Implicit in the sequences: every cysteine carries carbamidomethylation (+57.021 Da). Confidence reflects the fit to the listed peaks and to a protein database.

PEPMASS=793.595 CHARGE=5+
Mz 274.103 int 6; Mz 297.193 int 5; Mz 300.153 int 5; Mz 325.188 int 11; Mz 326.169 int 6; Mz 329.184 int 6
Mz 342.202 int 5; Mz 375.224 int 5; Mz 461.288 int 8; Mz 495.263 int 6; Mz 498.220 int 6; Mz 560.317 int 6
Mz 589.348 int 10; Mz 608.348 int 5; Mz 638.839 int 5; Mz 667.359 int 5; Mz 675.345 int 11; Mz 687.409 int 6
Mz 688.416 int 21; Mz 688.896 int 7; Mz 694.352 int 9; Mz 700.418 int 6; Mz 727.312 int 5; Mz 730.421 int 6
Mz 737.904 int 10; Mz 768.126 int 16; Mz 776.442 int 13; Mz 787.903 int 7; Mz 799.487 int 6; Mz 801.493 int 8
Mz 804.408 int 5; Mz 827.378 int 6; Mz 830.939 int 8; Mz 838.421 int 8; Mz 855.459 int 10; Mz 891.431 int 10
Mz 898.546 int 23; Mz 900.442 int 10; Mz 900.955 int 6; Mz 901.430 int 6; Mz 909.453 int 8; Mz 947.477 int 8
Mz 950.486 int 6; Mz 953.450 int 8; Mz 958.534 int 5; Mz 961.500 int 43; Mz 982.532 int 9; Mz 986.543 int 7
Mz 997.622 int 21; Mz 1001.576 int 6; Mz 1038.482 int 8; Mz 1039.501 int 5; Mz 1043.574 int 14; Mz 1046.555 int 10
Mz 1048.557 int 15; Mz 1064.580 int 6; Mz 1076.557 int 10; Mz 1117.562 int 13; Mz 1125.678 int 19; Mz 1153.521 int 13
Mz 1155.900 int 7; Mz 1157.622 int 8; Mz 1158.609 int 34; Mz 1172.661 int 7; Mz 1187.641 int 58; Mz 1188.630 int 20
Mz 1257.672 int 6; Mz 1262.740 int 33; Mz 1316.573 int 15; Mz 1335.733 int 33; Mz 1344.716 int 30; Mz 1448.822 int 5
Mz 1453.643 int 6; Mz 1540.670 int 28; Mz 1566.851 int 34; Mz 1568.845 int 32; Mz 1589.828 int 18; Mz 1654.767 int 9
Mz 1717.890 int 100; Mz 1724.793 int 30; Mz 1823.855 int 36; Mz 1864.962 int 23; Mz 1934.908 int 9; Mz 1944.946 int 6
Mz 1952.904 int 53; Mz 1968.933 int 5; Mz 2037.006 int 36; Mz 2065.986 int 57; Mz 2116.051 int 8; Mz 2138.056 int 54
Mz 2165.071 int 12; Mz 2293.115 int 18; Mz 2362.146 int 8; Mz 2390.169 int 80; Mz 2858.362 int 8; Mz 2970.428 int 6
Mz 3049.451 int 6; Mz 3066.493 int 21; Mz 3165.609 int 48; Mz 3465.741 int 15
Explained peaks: 560.317 [y4]; 675.345 [y5 +D]; 891.431 [y7 +TD]; 1038.482 [y8 +F]; 1153.521 [y9 +D]; 1316.573 [y10 +Y]; 1453.643 [y11 +H]; 727.312 [y11(2+)]; 1540.670 [y12 +S]; 827.378 [y13(2+) +I]; 1724.793 [y14 +A]; 1823.855 [y15 +V]; 1952.904 [y16 +E]; 2065.986 [y17 +L]; 2165.071 [y18 +V]; 2293.115 [y20 +GA]; 2390.169 [y21 +P]; 901.430 [y25(3+)]; 3165.609 [y29]; 1117.562 [y31(3+) +GQ]; 3465.741 [y32 +N(deam)]; 1155.900 [y32(3+)]; 787.903 [b17(2+)]; 900.442 [b20(2+) +PGA]; 1934.908 [y16-H2O]; 1944.946 [y37-H2O(2+)]; 300.153 [int. EVA]; 325.188 [int. PGAV]; 342.202 [int. VLE]; 608.348 [int. PLRPGS]; 900.955 [b20(2+) M+1]; 1039.501 [y8 M+1]
Peptide: GAGAELN(deam)GQPLRPGSPAPGAVLEVAISHYDFTDDEQKR, probability 0.85; or something else, probability 0.15
Chemical formula: C172H267N49O59 | Theoretical neutral mass: 3962.9399 Da | Matched intensity: 35% | Cleavages seen: 20 of 37 | From protein: inositol-phosphate phosphatase (suhB1, A0ABY3YVV2) | Organism: Streptomyces rimosus | Observed mass: 3962.939 Da

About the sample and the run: The sample was obtained from Streptomyces rimosus subsp. rimosus. Cleaved with trypsin. The data come from Q Exactive HF. Processing: isotope clusters collapsed and converted to charge 1; other peaks left as measured.